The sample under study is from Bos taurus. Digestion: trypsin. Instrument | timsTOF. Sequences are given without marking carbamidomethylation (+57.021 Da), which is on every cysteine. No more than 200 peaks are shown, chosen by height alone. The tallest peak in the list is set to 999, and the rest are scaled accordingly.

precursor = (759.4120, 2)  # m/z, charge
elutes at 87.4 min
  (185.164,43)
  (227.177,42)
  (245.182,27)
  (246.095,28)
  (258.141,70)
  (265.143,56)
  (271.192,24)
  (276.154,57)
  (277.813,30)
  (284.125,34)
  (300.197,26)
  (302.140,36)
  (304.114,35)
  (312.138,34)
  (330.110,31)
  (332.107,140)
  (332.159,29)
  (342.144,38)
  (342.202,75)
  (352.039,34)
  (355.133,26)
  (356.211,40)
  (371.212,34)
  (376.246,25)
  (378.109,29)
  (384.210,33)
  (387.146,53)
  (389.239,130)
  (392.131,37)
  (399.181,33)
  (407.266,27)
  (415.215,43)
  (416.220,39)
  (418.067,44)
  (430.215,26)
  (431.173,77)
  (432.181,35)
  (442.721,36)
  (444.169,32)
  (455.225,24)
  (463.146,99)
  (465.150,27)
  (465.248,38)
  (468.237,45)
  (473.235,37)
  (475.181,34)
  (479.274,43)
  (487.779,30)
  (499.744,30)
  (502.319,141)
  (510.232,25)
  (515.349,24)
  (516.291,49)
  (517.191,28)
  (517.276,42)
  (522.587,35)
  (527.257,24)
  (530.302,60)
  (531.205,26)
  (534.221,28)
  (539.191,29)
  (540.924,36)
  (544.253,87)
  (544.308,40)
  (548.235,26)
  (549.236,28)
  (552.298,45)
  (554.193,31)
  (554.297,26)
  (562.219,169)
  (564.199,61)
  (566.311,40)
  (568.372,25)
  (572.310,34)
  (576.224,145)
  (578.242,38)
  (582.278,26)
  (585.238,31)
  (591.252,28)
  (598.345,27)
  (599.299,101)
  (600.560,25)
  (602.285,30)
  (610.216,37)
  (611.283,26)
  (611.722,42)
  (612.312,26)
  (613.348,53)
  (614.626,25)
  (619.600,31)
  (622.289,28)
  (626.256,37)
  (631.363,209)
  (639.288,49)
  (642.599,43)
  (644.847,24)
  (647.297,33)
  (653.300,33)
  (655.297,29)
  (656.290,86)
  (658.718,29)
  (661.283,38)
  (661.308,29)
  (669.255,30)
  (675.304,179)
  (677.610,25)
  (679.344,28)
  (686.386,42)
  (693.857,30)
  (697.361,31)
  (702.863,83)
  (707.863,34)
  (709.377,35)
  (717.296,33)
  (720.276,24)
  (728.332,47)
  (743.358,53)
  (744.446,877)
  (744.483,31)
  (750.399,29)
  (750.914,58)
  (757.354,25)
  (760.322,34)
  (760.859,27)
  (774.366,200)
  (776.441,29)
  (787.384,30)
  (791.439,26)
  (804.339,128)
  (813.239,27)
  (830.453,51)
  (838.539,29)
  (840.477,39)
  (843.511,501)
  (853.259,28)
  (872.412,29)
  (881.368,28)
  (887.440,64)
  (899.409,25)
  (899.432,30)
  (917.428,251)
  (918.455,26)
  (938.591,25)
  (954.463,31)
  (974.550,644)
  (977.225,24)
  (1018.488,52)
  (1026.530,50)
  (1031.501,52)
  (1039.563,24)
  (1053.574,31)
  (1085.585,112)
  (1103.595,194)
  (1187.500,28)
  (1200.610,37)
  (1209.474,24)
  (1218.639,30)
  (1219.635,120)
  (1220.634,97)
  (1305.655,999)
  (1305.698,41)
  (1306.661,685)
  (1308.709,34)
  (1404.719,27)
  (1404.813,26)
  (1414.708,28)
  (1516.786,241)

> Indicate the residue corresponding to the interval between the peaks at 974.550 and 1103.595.
The spacing comes out at 129.045. That corresponds to glutamate (E), residue mass 129.043.

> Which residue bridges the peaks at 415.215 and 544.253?
The interval measures 129.038 and matches glutamate (E), residue mass 129.043.

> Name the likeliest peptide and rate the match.
LVSDEMVLELIEK (0.99)

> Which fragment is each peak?
1305.655 (y11), 744.446 (y6), 1306.661 (y11 13C), 974.550 (y8), 843.511 (y7), 631.363 (y5), 774.366 (b7), 1103.595 (y9), 675.304 (b6), 502.319 (y4), 332.107 (int(SDE)), 389.239 (y3), 1085.585 (y9-H2O), 463.146 (int(SDEM)), 544.253 (b5), 702.863 (y12++), 431.173 (int(VSDE)), 342.202 (int(VLE)), 258.141 (y2-H2O), 887.440 (b8), 276.154 (y2), 613.348 (y5-H2O), 552.298 (y9++), 185.164 (a2), 479.274 (y8-NH3++), 415.215 (b4), 1200.610 (y10-H2O), 475.181 (int(DEMV)), 487.779 (y8++), 1218.639 (y10), 693.857 (y12-H2O++), 750.399 (prec-H2O++), 1404.719 (y12)

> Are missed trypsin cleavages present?
Zero.

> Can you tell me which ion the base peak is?
The m/z 1305.655 peak is y11, meaning the last 11 residues (SDEMVLELIEK), charge 1+.

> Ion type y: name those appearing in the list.
y2, y3, y4, y5, y6, y7, y8, y9, y10, y11 and y12.

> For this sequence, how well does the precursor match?
Taking 759.4102 as the calculated m/z, the error equals +2.4 ppm.